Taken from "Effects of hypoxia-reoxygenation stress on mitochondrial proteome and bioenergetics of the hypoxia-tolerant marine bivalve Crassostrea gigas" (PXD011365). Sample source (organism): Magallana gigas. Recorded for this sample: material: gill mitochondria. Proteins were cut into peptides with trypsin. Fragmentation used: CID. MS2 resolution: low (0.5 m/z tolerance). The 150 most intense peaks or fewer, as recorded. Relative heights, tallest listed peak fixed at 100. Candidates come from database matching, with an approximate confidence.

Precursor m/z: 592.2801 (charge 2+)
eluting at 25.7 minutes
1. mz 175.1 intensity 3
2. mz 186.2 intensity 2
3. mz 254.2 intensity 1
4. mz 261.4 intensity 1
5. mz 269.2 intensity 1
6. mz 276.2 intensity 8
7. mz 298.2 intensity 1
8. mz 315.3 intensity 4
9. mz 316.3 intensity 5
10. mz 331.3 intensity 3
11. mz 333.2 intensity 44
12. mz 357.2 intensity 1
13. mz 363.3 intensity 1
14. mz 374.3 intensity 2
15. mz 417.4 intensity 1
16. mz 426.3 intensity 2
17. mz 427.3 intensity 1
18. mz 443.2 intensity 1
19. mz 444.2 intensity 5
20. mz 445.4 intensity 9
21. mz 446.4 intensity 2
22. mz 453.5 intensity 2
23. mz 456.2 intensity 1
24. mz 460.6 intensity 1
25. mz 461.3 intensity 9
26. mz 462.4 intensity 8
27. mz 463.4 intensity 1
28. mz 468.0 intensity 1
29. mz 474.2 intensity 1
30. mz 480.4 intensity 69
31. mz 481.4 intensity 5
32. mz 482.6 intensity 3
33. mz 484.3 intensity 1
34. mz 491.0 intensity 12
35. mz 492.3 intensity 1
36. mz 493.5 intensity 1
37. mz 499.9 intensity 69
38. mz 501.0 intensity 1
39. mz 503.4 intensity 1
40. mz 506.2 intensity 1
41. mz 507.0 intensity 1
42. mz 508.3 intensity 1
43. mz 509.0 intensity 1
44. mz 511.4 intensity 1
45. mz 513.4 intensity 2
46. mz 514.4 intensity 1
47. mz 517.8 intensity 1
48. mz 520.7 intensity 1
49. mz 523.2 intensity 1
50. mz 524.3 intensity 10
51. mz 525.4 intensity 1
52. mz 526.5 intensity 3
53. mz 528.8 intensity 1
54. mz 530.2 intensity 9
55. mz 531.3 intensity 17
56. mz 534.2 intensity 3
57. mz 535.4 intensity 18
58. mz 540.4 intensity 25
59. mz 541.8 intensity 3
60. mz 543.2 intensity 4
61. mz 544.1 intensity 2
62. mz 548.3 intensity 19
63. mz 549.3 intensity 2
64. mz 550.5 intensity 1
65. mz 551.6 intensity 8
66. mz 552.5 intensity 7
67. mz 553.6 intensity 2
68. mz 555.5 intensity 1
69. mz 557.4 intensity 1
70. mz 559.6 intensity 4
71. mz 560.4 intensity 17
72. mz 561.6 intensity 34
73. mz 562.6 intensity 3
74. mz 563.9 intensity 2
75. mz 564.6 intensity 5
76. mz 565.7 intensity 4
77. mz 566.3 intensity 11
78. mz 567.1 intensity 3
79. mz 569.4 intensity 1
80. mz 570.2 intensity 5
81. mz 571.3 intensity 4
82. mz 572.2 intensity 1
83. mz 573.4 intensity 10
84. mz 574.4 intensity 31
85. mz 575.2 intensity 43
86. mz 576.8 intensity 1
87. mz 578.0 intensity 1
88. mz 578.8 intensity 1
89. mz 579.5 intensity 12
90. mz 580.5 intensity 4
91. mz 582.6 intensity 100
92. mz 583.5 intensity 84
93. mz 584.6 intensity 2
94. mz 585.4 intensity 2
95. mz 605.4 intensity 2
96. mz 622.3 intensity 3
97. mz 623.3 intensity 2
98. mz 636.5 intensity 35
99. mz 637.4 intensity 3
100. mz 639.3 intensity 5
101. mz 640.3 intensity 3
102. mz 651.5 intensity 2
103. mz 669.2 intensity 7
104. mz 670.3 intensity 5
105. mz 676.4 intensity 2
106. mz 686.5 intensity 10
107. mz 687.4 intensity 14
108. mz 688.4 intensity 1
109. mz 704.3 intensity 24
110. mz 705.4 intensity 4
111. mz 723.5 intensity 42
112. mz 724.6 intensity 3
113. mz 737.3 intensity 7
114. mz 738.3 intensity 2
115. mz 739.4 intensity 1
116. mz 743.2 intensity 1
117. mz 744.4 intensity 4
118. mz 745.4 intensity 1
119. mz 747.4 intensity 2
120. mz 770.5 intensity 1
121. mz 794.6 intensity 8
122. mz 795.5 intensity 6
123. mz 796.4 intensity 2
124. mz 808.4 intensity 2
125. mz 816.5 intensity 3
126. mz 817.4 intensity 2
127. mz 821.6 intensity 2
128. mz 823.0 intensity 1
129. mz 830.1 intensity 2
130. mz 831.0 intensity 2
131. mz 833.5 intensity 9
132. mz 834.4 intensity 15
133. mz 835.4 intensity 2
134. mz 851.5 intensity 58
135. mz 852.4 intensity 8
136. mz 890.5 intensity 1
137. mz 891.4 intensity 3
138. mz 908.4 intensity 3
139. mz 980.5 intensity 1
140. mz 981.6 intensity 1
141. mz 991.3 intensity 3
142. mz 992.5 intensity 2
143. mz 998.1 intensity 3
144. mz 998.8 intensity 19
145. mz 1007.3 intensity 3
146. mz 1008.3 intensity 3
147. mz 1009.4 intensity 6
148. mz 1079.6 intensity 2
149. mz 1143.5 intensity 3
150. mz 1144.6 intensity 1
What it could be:
  NAM(+15.99)QSGVFGTR 99%
Formula: C48H78N16O17S; Precursor mass error: +0.4 ppm; Share of listed intensity explained: 46%; Observed mass: 1182.546 Da
Identified fragments:
- 175.1: y1 +R
- 276.2: y2 +T
- 480.4: y4 +FG
- 579.5: y5 +V
- 636.5: y6 +G
- 723.5: y7 +S
- 851.5: y8 +Q
- 499.9: y9²⁺ +M(+15.99)
- 535.4: y10²⁺ +A
- 461.3: b4
- 548.3: b5 +S
- 605.4: b6 +G
- 704.3: b7 +V
- 1009.4: b10 +FGT
- 491.0: y9-H2O²⁺
- 444.2: b4-NH3
- 530.2: b5-H2O
- 531.3: b5-NH3
- 686.5: b7-H2O
- 687.4: b7-NH3
- 833.5: b8-H2O
- 834.4: b8-NH3
- 891.4: b9-NH3
- 333.2: b3 or y3
- 481.4: y4 isotope
- 549.3: b5 isotope
- 580.5: y5 isotope
- 637.4: y6 isotope
- 688.4: b7-NH3 isotope
- 724.6: y7 isotope
- 835.4: b8-NH3 isotope
- 852.4: y8 isotope